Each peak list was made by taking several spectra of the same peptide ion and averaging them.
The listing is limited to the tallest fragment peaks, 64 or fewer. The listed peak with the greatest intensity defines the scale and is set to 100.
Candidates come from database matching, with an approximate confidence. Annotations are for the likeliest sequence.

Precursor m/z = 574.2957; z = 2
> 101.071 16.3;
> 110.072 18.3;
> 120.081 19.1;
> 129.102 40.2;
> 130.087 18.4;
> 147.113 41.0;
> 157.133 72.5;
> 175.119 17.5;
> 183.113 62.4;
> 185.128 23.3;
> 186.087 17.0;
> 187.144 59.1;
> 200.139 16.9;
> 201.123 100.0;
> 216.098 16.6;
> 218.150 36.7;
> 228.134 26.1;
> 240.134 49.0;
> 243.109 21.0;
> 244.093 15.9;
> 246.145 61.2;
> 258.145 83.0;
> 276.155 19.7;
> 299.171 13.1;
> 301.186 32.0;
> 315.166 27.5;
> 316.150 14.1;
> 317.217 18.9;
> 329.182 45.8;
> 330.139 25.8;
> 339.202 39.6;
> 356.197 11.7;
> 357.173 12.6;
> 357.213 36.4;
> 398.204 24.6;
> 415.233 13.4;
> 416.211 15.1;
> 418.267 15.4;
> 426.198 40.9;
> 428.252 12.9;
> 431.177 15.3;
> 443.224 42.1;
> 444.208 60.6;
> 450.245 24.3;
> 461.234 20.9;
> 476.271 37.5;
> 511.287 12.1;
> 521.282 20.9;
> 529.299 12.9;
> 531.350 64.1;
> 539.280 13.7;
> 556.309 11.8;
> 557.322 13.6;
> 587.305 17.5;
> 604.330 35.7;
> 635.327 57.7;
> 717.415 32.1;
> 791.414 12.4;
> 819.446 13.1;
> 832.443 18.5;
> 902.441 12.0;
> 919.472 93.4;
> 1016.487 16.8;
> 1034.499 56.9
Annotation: Imm-Q at 101.07 | y1-H2O at 129.10 | y1-NH3 at 130.09 | y1 at 147.11 | a2 at 201.12 | y2-H2O at 258.15 | y2 at 276.16 | b3 at 316.15 | internal QTV at 329.18 | internal DIQ at 357.17 | y3-H2O at 357.21 | b4 at 431.18 | internal SDIQ at 444.21 | y4 at 476.27 | y5-NH3 at 587.31 | y5 at 604.33 | y6 at 717.42 | y7 at 832.44 | y8-NH3 at 902.44 | y8 at 919.47 | y9-H2O at 1016.49 | y9 at 1034.50
Rank 1: LDSDIQTVEK
ID confidence: 99%
Modified residues: none
Chemical formula: C48H82N12O20
Monoisotopic mass: 1146.5768 Da
Share of listed intensity explained: 42%
Species: Escherichia coli
Order taken from the database: T7-V8

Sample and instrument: The sample originates from Escherichia coli. Ion dissociation was performed by HCD.